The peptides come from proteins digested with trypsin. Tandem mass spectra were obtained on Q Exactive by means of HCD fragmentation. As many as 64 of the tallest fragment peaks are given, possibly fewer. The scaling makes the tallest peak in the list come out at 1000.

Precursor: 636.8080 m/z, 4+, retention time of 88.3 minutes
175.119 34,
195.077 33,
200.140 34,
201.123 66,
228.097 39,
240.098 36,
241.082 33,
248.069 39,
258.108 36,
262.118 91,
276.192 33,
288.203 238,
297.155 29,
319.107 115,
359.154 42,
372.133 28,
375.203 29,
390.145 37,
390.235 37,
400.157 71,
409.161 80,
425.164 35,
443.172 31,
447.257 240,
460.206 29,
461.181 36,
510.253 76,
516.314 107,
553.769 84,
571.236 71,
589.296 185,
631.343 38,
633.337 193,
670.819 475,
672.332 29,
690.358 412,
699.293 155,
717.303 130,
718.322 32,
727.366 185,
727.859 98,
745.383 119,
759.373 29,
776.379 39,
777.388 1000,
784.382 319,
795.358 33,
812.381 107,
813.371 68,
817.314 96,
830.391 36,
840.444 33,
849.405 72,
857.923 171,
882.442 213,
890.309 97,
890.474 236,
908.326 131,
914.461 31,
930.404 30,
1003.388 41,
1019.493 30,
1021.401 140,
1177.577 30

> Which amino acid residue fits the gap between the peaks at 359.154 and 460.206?
The two peaks differ by 101.052; this matches threonine (T), residue mass 101.048.

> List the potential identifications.
QETTEQLFNIYASHHNDVEIR - 99%

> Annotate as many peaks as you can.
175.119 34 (y1),
195.077 33 (?),
200.140 34 (?),
201.123 66 (?),
228.097 39 (?),
240.098 36 (b2-H2O),
241.082 33 (b2-NH3),
248.069 39 (?),
258.108 36 (b2),
262.118 91 (int. FN),
276.192 33 (?),
288.203 238 (y2),
297.155 29 (?),
319.107 115 (?),
359.154 42 (b3),
372.133 28 (?),
375.203 29 (int. LFN),
390.145 37 (?),
390.235 37 (?),
400.157 71 (?),
409.161 80 (?),
425.164 35 (?),
443.172 31 (b4-NH3),
447.257 240 (?),
460.206 29 (b4),
461.181 36 (?),
510.253 76 (y8^2+),
516.314 107 (y4),
553.769 84 (y9^2+),
571.236 71 (b5-H2O),
589.296 185 (y10^2+),
631.343 38 (y5),
633.337 193 (?),
670.819 475 (y11^2+),
672.332 29 (?),
690.358 412 (?),
699.293 155 (b6-H2O),
717.303 130 (b6),
718.322 32 (?),
727.366 185 (y12^2+),
727.859 98 (?),
745.383 119 (y6),
759.373 29 (?),
776.379 39 (?),
777.388 1000 (?),
784.382 319 (y13^2+),
795.358 33 (?),
812.381 107 (b7-H2O),
813.371 68 (b7-NH3),
817.314 96 (?),
830.391 36 (b7),
840.444 33 (?),
849.405 72 (y14-NH3^2+),
857.923 171 (y14^2+),
882.442 213 (y7),
890.309 97 (?),
890.474 236 (?),
908.326 131 (?),
914.461 31 (y15^2+),
930.404 30 (?),
1003.388 41 (?),
1019.493 30 (y8),
1021.401 140 (?),
1177.577 30 (y10)

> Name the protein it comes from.
Vitellogenin domain-containing protein (NEMVEDRAFT_v1g84136, A7RK90), residues 28 to 48.

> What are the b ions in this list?
b2, b3, b4, b6 and b7.

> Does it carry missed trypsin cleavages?
None.